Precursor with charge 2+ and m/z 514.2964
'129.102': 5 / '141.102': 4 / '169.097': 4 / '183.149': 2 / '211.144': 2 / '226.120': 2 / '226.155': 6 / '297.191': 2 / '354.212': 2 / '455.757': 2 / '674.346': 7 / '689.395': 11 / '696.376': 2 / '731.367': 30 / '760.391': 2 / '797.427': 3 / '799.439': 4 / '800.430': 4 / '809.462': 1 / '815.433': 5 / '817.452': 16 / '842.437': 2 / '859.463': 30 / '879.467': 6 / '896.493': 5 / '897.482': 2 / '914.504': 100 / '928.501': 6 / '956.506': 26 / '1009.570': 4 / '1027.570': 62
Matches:
1. IPQGERKTV (high)
Precursor error: -3.8 ppm
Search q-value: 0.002
From protein: Protein SCAI (SCAI, Q8N9R8)
Measured neutral mass: 1026.578 Da
Ion assignments: 183.149 -> a2 | 211.144 -> b2 | 226.120 -> int(PQ) | 455.757 -> b8²⁺ | 689.395 -> y6 | 696.376 -> int(PQGERK) | 799.439 -> y7-H2O | 800.430 -> y7-NH3 | 809.462 -> b7 | 817.452 -> y7 | 896.493 -> y8-H2O | 897.482 -> y8-NH3 | 914.504 -> y8

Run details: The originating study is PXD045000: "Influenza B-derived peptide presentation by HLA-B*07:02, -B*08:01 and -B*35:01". Biological source: Homo sapiens. The study identifies influenza B virus peptides presented by HLA-B*07:02, -B*08:01 and -B*35:01, using C1R B-lymphoblastoid cells transfected with each allele, infected with influenza B or left uninfected, and profiling HLA class I immunopeptidomes. This deposit holds the uninfected C1R.B*07:02 and C1R.B*35:01 samples, each split into 9 peptide fraction pools. Experimental condition: strain: C1R.B*07:02; material: B-lymphoblastoid cells; genotype: transfected with HLA-B*07:02; treatment: uninfected; extract: HLA class I peptides immunopurified with W6/32 antibody; fraction: pool 5. No protease was used to prepare these peptides. Spectrometer: Q Exactive.